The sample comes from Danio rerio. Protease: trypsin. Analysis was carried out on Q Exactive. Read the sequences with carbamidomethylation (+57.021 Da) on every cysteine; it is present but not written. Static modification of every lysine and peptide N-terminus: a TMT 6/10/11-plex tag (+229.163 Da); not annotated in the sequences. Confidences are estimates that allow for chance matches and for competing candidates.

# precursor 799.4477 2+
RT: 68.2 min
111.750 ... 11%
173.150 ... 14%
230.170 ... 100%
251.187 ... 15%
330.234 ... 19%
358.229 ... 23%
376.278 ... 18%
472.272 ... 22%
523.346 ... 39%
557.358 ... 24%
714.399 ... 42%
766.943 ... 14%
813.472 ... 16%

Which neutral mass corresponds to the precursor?
That works out to 1596.881 Da: (m/z − 1.00728) × 2.

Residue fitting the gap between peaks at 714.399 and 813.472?
Gap: 99.073 | Match: valine (V) | Residue mass: 99.068

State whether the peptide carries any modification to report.
Nope.

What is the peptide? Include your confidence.
QNIEVFDFK
ID confidence: 0.99

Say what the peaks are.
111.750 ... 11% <none>
173.150 ... 14% <none>
230.170 ... 100% <tag ion>
251.187 ... 15% <none>
330.234 ... 19% <a1>
358.229 ... 23% <b1>
376.278 ... 18% <y1>
472.272 ... 22% <b2>
523.346 ... 39% <y2>
557.358 ... 24% <a3>
714.399 ... 42% <b4>
766.943 ... 14% <none>
813.472 ... 16% <b5>

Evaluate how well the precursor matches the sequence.
The deviation from the calculated m/z of 799.4531 is -6.8 ppm.

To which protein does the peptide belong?
Aldo-keto reductase family 1 member A1-A (akr1a1a, Q6AZW2), residues 271 to 279.

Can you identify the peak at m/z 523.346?
m/z 523.346 is due to y2, that is, the last 2 residues (FK), charge 1+.

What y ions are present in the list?
y1 and y2.